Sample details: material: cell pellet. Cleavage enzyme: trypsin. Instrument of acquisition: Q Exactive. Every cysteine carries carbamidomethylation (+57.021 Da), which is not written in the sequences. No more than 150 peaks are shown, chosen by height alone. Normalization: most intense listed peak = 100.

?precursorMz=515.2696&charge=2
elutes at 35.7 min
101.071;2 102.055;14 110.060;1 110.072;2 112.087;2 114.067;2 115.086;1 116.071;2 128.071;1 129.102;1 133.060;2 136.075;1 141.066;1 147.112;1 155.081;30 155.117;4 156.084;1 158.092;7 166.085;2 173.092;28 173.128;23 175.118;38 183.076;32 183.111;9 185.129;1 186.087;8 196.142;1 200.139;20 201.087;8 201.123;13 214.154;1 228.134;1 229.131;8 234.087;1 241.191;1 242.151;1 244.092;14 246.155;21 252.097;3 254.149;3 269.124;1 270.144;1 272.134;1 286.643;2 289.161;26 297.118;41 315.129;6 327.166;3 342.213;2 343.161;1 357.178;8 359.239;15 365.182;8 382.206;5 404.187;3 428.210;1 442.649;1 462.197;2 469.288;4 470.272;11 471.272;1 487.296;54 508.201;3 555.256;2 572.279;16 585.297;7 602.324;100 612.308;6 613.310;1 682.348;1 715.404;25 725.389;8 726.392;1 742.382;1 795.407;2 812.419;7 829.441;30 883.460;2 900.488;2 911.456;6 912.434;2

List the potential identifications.
1. EANIDQIAR - very high

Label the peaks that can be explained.
| m/z | ion |
|---|---|
| 175.118 | y1 |
| 246.155 | y2 |
| 359.239 | y3 |
| 487.296 | y4 |
| 602.324 | y5 |
| 715.404 | y6 |
| 829.441 | y7 |
| 900.488 | y8 |
| 201.087 | b2 |
| 315.129 | b3 |
| 428.210 | b4 |
| 158.092 | y1-NH3 |
| 229.131 | y2-NH3 |
| 342.213 | y3-NH3 |
| 469.288 | y4-H2O |
| 470.272 | y4-NH3 |
| 585.297 | y5-NH3 |
| 812.419 | y7-NH3 |
| 883.460 | y8-NH3 |
| 183.076 | b2-H2O |
| 297.118 | b3-H2O |
| 102.055 | a1 |
| 173.092 | a2 |
| 185.129 | internal-IA |
| 186.087 | internal-AN |
| 200.139 | internal-NI-CO |
| 214.154 | internal-QI-CO |
| 228.134 | internal-NI |
| 242.151 | internal-QI |
| 244.092 | internal-DQ |
| 343.161 | internal-NID |
| 357.178 | internal-IDQ |
| 101.071 | imm(Q) |
| 112.087 | imm(R-NH3) |
| 471.272 | y4-NH3 iso1 |